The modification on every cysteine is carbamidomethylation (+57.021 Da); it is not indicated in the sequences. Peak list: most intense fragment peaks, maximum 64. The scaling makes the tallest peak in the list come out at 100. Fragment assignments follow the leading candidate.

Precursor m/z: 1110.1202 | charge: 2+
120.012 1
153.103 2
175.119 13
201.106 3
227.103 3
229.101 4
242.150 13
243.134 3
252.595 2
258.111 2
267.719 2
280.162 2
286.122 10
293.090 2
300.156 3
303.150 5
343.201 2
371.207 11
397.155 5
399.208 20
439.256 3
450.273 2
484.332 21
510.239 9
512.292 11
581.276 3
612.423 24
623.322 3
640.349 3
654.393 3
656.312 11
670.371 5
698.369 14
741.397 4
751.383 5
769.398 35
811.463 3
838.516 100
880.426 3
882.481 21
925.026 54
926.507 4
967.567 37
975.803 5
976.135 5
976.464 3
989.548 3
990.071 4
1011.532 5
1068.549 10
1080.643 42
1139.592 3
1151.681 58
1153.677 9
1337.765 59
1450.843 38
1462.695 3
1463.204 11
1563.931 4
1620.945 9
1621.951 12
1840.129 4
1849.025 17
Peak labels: 175.12 = y1, 484.33 = y4, 612.42 = y5, 838.52 = y7, 967.57 = y8, 1080.64 = y9, 1151.68 = y10, 1337.77 = y11, 1450.84 = y12, 1563.93 = y13, 1620.95 = y14, 1849.03 = y16, 925.03 = y16++, 989.55 = y17++, 242.15 = b3, 656.31 = b7, 769.40 = b8, 882.48 = b9, 1068.55 = b10, 1139.59 = b11, 581.28 = b6-H2O, 751.38 = b8-H2O, 741.40 = a8, 201.11 = internal PM-CO, 227.10 = internal EP, 229.10 = internal PM, 243.13 = internal LE, 286.12 = internal PMG, 300.16 = internal GLE, 371.21 = internal LWA, 399.21 = internal PMGL, 512.29 = internal PMGLL, 698.37 = internal PMGLLW, 1621.95 = y14 M+1
Candidate: AGLEPMGLLWALEPEKPLVR
Confidence: 99%
Other possibilities: n/a
PTMs: none; Formula: C103H167N25O27S; Monoisotopic mass: 2218.2184 Da; Explained intensity: 86%; Bonds covered: 13 of 19; Neutral mass: 2218.226 Da

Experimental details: Species of origin: Homo sapiens. Fragmentation technique: HCD.